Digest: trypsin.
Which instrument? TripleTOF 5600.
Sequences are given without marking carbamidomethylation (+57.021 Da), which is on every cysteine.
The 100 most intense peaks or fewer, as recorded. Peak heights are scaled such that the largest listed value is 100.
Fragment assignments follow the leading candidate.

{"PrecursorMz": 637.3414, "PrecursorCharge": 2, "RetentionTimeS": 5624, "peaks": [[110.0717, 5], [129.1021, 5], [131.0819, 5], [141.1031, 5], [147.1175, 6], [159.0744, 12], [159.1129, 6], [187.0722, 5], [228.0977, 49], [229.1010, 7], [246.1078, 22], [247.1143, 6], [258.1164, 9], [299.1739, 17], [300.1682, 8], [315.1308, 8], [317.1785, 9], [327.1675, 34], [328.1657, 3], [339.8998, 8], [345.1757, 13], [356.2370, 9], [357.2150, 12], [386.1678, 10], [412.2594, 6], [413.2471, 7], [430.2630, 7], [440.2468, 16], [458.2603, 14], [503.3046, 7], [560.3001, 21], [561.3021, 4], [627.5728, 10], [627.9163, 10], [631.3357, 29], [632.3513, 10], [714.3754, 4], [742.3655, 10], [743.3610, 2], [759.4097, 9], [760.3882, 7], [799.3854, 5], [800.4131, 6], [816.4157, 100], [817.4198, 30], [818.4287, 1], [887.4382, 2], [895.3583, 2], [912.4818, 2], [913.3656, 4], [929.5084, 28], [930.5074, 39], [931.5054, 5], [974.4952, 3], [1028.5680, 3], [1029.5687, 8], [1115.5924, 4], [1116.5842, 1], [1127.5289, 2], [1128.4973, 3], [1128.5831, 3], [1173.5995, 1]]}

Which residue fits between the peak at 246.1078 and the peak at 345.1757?
Between the peaks lies a gap of 99.0679, matching valine (V), for which the residue mass is 99.0684.

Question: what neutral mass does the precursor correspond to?
(m/z − 1.00728) × 2 = 1272.668 Da.

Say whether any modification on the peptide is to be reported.
None to report.

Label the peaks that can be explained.
ion	m/z
y5+	560.3001
y6+ +A	631.3357
y7+ +Q	759.4097
y8+ +G	816.4157
y9+ +L	929.5084
y10+ +V	1028.5680
y11+ +S	1115.5924
b2+ +TG	159.0744
b3+ +S	246.1078
b4+ +V	345.1757
b5+ +L	458.2603
b8+ +GQA	714.3754
y1-H2O+	129.1021
y3-NH3+	357.2150
y7-NH3+	742.3655
y8-NH3+	799.3854
y9-NH3+	912.4818
b3-H2O+	228.0977
b4-H2O+	327.1675
b5-H2O+	440.2468
a2+	131.0819
a4+	317.1785
a5+	430.2630
internal-GE	187.0722
internal-GEQ	315.1308
internal-QAGE	386.1678
b3-H2O+ isotope	229.1010
y5+ isotope	561.3021
y8+ isotope	817.4198
y8+ 2nd isotope	818.4287

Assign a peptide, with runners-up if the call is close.
1. TGSVLGQAGEQVK | near certain